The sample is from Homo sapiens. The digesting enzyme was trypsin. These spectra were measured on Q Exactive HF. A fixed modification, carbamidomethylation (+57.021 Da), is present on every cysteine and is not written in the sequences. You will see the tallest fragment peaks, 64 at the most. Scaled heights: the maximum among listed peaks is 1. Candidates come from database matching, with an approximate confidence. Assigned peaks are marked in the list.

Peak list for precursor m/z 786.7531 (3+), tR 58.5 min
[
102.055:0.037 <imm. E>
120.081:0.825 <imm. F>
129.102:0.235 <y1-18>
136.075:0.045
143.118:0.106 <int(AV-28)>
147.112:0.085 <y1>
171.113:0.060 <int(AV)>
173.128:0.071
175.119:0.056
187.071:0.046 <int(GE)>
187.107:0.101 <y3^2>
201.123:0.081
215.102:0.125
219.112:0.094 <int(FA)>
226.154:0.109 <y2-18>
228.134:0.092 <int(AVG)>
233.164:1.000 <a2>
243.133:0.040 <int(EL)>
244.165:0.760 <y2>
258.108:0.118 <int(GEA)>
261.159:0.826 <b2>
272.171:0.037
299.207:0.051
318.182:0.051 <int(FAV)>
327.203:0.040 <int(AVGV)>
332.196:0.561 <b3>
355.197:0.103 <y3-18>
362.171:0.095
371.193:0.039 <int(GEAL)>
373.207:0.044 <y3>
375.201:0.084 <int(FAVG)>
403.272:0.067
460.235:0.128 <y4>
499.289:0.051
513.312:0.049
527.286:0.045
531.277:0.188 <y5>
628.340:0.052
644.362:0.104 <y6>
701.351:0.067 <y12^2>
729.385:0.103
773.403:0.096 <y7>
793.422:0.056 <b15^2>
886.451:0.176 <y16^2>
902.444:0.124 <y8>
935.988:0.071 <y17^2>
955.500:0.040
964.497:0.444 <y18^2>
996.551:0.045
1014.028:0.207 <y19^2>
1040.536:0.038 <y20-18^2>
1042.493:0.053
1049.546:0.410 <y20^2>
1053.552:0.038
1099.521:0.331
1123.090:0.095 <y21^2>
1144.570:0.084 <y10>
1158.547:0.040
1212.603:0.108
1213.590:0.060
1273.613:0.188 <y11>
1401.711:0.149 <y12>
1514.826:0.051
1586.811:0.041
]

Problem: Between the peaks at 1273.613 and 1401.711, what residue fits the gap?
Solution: The residue mass of lysine (K) is 128.095, which matches the gap of 128.098.

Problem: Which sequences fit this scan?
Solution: IFAVGVGEALKEELEEIASEPK (very high, 99%)

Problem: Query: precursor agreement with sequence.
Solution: Error +0.4 ppm vs. calculated m/z 786.7528.